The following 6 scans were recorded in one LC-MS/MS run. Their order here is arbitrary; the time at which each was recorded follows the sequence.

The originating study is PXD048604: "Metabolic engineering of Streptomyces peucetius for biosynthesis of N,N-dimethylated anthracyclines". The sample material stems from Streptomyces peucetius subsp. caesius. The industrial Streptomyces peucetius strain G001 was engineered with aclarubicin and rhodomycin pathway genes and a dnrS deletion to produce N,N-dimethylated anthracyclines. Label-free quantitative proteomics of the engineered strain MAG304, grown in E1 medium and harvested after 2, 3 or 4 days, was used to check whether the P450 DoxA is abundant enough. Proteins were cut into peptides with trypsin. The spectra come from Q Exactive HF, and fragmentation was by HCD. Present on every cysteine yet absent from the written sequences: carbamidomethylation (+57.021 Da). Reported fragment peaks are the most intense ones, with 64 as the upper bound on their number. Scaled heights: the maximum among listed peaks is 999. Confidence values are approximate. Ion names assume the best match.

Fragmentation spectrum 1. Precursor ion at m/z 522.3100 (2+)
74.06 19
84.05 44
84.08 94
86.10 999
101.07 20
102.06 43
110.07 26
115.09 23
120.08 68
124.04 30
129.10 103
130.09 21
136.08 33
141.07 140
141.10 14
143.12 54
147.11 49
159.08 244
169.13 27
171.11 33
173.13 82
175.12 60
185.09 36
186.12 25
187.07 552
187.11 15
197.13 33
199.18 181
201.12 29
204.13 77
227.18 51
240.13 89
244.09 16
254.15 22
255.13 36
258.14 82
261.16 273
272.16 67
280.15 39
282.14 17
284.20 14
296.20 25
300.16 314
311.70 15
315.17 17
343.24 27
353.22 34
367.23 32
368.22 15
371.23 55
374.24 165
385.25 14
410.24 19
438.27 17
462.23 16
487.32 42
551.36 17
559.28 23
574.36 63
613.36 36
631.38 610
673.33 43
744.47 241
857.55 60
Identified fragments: E-H2O immonium = 84.05, K-NH3 immonium = 84.08, L/I immonium = 86.10, E immonium = 102.06, y1-H2O = 129.10, y1-NH3 = 130.09, int(LG-CO) = 143.12, y1 = 147.11, a2 = 159.08, int(LG) = 171.11, int(SL-CO) = 173.13, y2-H2O = 186.12, b2 = 187.07, y2-NH3 = 187.11, int(LL-CO) = 199.18, int(SL) = 201.12, y2 = 204.13, int(LL) = 227.18, int(LGS-H2O) = 240.13, int(LGS) = 258.14, y3 = 261.16, a3 = 272.16, b3-H2O = 282.14, int(LLG) = 284.20, b3 = 300.16, int(LLGS) = 371.23, y4 = 374.24, y5 = 487.32, y6 = 574.36, y7-H2O = 613.36, y7 = 631.38, y8 = 744.47, y9 = 857.55
First choice: GELLGSLLGGK (almost certain)
Eluted at 54.0 min

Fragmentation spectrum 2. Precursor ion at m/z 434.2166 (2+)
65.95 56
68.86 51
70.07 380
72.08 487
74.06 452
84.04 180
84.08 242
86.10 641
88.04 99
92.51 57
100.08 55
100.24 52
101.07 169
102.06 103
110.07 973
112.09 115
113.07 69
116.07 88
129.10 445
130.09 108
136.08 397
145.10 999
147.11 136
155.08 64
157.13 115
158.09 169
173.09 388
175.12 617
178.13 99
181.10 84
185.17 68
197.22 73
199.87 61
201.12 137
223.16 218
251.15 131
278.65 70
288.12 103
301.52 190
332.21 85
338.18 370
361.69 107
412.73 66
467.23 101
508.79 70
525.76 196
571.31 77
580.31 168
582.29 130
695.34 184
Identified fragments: a1 = 74.06, E-H2O immonium = 84.04, L/I immonium = 86.10, D immonium = 88.04, E immonium = 102.06, R-NH3 immonium = 112.09, Y immonium = 136.08, a2 = 145.10, b2-H2O = 155.08, y1-NH3 = 158.09, b2 = 173.09, y1 = 175.12, b3 = 288.12, y2 = 338.18, y3 = 467.23, y4 = 580.31, y5 = 695.34
First choice: TADIEYR (almost certain)
Eluted at 23.1 min

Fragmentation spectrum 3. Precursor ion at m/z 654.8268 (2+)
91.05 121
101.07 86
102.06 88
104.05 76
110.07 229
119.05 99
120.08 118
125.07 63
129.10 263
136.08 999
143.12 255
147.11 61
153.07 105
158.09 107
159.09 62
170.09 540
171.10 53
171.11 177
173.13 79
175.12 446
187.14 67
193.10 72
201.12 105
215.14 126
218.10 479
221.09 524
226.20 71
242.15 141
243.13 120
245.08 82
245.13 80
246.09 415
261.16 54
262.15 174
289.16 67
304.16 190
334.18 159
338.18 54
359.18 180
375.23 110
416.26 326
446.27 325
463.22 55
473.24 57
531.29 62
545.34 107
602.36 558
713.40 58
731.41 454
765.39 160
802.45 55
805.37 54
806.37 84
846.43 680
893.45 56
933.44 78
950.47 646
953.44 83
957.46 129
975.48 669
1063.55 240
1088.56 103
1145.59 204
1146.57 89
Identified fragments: E immonium = 102.06, Y immonium = 136.08, int(GL-CO) = 143.12, y1-NH3 = 158.09, int(GL) = 171.11, int(LS-CO) = 173.13, y1 = 175.12, a2 = 193.10, int(LS) = 201.12, int(LE-CO) = 215.14, b2 = 221.09, int(LE) = 243.13, int(ED) = 245.08, y2-NH3 = 245.13, y2 = 262.15, b3 = 334.18, y3 = 375.23, y4 = 446.27, b4 = 463.22, y5 = 545.34, y6 = 602.36, y7-H2O = 713.40, y7 = 731.41, y8 = 846.43, y9-H2O = 957.46, y9 = 975.48, y10 = 1088.56, y11 = 1145.59
First choice: YGLEDEGVALSR (almost certain)
Eluted at 39.7 min

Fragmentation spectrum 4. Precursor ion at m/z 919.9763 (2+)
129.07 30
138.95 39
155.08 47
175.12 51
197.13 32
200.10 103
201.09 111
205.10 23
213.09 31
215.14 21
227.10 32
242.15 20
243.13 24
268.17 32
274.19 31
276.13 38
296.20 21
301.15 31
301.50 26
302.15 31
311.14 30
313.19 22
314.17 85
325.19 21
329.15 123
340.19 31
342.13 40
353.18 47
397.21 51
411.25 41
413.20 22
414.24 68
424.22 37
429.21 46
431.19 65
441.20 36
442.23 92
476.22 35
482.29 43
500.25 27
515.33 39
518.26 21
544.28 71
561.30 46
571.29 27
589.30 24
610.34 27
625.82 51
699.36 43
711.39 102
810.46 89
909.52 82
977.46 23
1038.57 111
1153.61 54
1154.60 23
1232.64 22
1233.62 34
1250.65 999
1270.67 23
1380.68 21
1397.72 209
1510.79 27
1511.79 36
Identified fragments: b2 = 129.07, y1 = 175.12, b3 = 200.10, int(AE) = 201.09, int(PD) = 213.09, int(EL-CO) = 215.14, int(EL) = 243.13, y2 = 274.19, a4 = 301.15, b4-H2O = 311.14, int(AEL) = 314.17, b4 = 329.15, int(PDE) = 342.13, y3 = 411.25, a5 = 414.24, b5-H2O = 424.22, int(PDEV) = 441.20, b5 = 442.23, y4 = 482.29, a6 = 561.30, b6-H2O = 571.29, b6 = 589.30, y5 = 610.34, y11^2+ = 625.82, y12^2+ = 699.36, y6 = 711.39, y7 = 810.46, y8 = 909.52, y9 = 1038.57, y10 = 1153.61, y11-H2O = 1232.64, y11-NH3 = 1233.62, y11 = 1250.65, y12-NH3 = 1380.68, y12 = 1397.72, y13 = 1510.79, y13 isotope = 1511.79
First choice: GAAELFPDEVVTQAHVR (almost certain)
Eluted at 47.3 min

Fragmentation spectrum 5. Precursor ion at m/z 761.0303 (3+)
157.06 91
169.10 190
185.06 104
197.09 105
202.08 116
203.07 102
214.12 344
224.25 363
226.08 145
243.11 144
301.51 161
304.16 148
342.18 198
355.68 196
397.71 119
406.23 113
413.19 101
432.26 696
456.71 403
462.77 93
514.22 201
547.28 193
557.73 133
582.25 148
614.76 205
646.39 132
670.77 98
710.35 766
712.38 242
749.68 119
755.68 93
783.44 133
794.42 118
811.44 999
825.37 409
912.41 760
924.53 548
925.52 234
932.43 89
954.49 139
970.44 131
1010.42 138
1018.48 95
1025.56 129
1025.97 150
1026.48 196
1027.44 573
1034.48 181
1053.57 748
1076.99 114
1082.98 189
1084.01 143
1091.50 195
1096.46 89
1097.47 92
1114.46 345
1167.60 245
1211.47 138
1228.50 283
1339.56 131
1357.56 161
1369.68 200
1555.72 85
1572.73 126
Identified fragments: int(SD-H2O) = 185.06, b2-NH3 = 197.09, int(NS) = 202.08, int(SD) = 203.07, b2 = 214.12, int(NQ) = 243.11, b3 = 342.18, y5^2+ = 355.68, b7-NH3^2+ = 397.71, b7^2+ = 406.23, y6^2+ = 413.19, y3 = 432.26, y7^2+ = 456.71, b8^2+ = 462.77, y8^2+ = 514.22, y4 = 547.28, y9^2+ = 557.73, y10^2+ = 614.76, y11-NH3^2+ = 670.77, y5 = 710.35, b7-NH3 = 794.42, b7 = 811.44, y6 = 825.37, y7 = 912.41, b8 = 924.53, y16^2+ = 970.44, y8-NH3 = 1010.42, y17-NH3^2+ = 1025.97, y8 = 1027.44, y17^2+ = 1034.48, b9 = 1053.57, y18-NH3^2+ = 1082.98, y18^2+ = 1091.50, y9-H2O = 1096.46, y9 = 1114.46, b10 = 1167.60, y10-NH3 = 1211.47, y10 = 1228.50, y11-H2O = 1339.56, y11 = 1357.56, b12 = 1369.68
First choice: VNQIRAEIENSDSDYDREK (almost certain)
Eluted at 29.4 min

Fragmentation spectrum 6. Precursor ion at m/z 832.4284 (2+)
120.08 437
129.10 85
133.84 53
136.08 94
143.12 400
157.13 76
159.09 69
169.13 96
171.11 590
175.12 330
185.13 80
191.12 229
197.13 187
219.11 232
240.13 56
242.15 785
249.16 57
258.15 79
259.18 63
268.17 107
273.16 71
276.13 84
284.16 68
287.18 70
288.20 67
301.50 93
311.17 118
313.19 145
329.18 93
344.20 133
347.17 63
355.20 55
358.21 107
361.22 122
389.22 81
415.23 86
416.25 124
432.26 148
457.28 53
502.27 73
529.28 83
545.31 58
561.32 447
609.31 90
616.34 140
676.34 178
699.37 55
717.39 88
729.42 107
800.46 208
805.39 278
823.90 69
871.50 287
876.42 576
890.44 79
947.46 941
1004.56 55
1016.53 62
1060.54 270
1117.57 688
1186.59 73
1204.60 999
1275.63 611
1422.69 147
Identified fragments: F immonium = 120.08, a2 = 143.12, int(LA-CO) = 157.13, b2 = 171.11, y1 = 175.12, int(LA) = 185.13, int(AF-CO) = 191.12, int(AF) = 219.11, int(SGL-H2O) = 240.13, b3 = 242.15, int(SGL) = 258.15, y2 = 288.20, int(GLAA) = 313.19, int(ASGL) = 329.18, a4 = 361.22, b4 = 389.22, b6-H2O = 529.28, y4 = 561.32, y5 = 676.34, b8 = 717.39, y6 = 805.39, y7 = 876.42, y8 = 947.46, y9 = 1060.54, y10 = 1117.57, y11-H2O = 1186.59, y11 = 1204.60, y12 = 1275.63
First choice: GLAFASGLAAEDCLLR (almost certain)
Eluted at 60.1 min